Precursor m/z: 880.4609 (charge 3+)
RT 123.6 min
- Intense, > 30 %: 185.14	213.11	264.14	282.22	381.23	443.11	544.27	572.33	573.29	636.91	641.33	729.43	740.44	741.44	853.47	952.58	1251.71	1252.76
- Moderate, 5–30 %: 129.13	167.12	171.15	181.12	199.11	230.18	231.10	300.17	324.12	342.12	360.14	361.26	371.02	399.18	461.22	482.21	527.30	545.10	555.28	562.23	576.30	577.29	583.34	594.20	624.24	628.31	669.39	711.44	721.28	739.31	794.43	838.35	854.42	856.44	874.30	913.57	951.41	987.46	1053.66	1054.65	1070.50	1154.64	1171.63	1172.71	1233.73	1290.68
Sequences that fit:
1) (+42.01)-STETTKPSITTTPTTVLVS(+79.97)PNTLK (confident)
Mods: acetylation on the N-terminus and phosphorylation on S19 | Monoisotopic mass: 2638.3354 Da | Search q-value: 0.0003 | Protein match: PAB1-binding protein 2 (PBP2, P38151) | Taxon: Saccharomyces cerevisiae | Precursor neutral mass: 2638.361 Da | Residues whose order the peaks leave open: S1-E3, K6-S8, P13-T14, T15-V16, P20-K24
Peaks accounted for: y1-H2O+ at 129.13; b2-H2O+ at 213.11; b3-H2O+ at 342.12; b3+ at 360.14; y7-H3PO4++ at 371.02; b4-H2O+ at 443.11; b4+ at 461.22; y10-H3PO4++ at 527.30; b5-H2O+ at 544.27; b5-H2O+ M+1 at 545.10; y5-NH3+ at 555.28; b5+ at 562.23; y5+ at 572.33; y5+ M+1 at 573.29; y10++ at 576.30; b12-H2O++ at 636.91; y6-H3PO4+ at 641.33; y6-H2O+ or y20-H2O+++ at 721.28; y6+ at 739.31; y7-H3PO4+ at 740.44; y7-H3PO4+ M+1 at 741.44; y7+ at 838.35; y8-H3PO4+ at 853.47; y8-H3PO4+ M+1 at 854.42; b8-H2O+ at 856.44; b8+ at 874.30; y8+ at 951.41; y9-H3PO4+ at 952.58; b9+ at 987.46; y10-H3PO4+ at 1053.66; b10-H2O+ at 1070.50; y11-H3PO4+ at 1154.64; b11-H2O+ at 1171.63; b11-H2O+ M+1 at 1172.71; b12+ at 1290.68

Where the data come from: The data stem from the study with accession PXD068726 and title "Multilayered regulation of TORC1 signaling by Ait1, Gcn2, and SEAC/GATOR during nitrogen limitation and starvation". The sample analysed here came from Saccharomyces cerevisiae. Protein cleavage by trypsin. Measured on Orbitrap Fusion Lumos. The fragment scans are low resolution (about ±0.5 m/z).